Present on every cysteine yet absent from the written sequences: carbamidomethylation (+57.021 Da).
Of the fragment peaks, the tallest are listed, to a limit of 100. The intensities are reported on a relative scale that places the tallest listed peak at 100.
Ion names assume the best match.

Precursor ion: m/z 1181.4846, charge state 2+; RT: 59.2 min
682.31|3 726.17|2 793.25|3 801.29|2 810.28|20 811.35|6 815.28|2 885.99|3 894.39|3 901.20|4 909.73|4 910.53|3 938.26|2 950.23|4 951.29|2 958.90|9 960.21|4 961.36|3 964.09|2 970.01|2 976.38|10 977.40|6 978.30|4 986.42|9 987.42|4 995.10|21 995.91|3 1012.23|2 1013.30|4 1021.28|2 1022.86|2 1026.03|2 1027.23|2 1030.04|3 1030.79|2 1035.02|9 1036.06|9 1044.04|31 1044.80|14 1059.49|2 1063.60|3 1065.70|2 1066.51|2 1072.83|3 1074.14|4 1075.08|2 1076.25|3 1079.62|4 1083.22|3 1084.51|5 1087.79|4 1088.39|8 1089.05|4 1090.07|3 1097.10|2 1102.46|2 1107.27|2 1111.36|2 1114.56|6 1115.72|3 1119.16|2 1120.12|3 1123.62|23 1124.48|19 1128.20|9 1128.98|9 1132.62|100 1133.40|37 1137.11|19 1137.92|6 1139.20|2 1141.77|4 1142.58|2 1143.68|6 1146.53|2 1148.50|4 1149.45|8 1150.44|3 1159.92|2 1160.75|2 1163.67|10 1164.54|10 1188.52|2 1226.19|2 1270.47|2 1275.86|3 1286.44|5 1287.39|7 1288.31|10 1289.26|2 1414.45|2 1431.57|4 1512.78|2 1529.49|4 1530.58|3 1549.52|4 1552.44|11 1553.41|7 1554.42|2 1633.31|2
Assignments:
1132.62 → p-H3PO4^2
1044.04 → b18^2
995.10 → b18-H3PO4^2
810.28 → b7
1137.11 → b19^2
1552.44 → y13
976.38 → b9-H3PO4
1288.31 → y11
958.90 → b16^2
1553.41 → y13 isotope
811.35 → b7 isotope
977.40 → b9-H3PO4 isotope
1286.44 → b11
1431.57 → b13-H3PO4
1529.49 → b13
1076.25 → y9
682.31 → b6
793.25 → b7-NH3
1530.58 → b13 isotope
1270.47 → y11-H2O
1289.26 → y11 isotope
1188.52 → b11-H3PO4
1414.45 → b12
Candidate peptides: {"SNQTNHKPS[+79.9663]PDQDEEEGIWA": "confident, 99%"}
PTMs: phosphorylation on S9 | Monoisotopic mass: 2360.9547 Da | Intensity explained: 44% | Backbone bonds with an ion: 9 of 19 | Measured neutral mass: 2360.955 Da | Residues the ladder does not order: S1-H6, P8-S9, P10-D11, G17-I18

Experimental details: organism=Mus musculus. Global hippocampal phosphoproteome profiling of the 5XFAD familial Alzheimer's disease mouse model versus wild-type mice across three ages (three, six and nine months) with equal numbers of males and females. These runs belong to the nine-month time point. Recorded for this sample: material: hippocampus; time: 9 months of age; extract: TiO2-enriched phosphopeptides. Protease used: trypsin. Fragment spectra were generated by CID and measured on LTQ Orbitrap Elite. Expect fragment mass errors of up to 0.5 m/z.